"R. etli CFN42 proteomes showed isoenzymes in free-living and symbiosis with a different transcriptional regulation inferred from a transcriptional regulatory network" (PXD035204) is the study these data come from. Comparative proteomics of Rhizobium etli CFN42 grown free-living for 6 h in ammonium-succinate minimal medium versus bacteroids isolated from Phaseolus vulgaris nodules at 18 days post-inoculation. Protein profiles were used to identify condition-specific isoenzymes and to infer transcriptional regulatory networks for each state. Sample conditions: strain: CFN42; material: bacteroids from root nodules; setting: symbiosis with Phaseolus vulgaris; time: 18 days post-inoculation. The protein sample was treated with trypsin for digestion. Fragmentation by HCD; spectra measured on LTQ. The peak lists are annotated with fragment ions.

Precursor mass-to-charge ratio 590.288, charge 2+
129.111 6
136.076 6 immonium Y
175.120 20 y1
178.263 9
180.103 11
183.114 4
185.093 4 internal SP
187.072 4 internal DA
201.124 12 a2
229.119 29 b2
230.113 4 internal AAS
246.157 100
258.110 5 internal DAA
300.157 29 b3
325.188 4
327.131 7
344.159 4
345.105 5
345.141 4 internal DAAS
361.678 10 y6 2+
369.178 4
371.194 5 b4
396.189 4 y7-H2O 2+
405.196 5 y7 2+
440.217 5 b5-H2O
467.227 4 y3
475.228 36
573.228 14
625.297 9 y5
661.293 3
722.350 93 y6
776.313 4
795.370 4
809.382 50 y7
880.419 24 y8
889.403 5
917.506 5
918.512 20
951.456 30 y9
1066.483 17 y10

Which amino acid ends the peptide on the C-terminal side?
R (arginine).

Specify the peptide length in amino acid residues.
Its length is 11 residues.

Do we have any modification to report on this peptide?
No, none to report.

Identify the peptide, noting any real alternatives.
LDAASPGTYER
Posterior probability: 99%

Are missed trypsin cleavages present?
No.